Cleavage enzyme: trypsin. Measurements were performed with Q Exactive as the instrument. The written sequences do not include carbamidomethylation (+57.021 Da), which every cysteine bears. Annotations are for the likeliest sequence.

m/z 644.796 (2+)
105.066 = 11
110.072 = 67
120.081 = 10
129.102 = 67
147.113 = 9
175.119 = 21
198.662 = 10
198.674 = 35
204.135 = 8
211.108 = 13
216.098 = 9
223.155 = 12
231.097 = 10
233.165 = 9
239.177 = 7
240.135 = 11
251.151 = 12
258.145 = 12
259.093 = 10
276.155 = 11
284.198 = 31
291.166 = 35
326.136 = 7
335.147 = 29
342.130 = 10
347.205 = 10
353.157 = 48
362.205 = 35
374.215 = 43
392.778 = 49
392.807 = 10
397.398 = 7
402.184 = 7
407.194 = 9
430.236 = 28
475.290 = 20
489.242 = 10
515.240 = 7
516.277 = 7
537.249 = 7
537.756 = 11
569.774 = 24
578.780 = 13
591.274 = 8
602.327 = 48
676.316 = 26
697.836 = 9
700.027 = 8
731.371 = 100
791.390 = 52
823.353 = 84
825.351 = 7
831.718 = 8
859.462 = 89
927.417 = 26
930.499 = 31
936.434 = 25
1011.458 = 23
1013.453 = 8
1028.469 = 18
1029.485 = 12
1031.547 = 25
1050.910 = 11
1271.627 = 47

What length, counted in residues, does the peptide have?
Its length is 11 residues.

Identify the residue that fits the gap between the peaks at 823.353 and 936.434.
Delta = 113.081; match: leucine or isoleucine (L/I) (residue mass 113.084).

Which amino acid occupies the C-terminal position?
Lysine (K).

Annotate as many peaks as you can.
* 147.113 = y1
* 276.155 = y2
* 407.194 = y3
* 823.353 = y7
* 936.434 = y8
* 537.249 = y9^2
* 216.098 = b2
* 353.157 = b3
* 129.102 = y1-18
* 258.145 = y2-18
* 335.147 = b3-18
* 110.072 = imm. H

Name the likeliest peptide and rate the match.
SQHIAEESMEK
Assignment confidence: near certain, 99%
Probably co-isolated: EETAKELDAQR [z=2] - y1 175.119, b2 259.093, y3 374.215, y4 489.242, y5 602.327, y6 731.371, y7 859.462, y8 930.499, y9 1031.547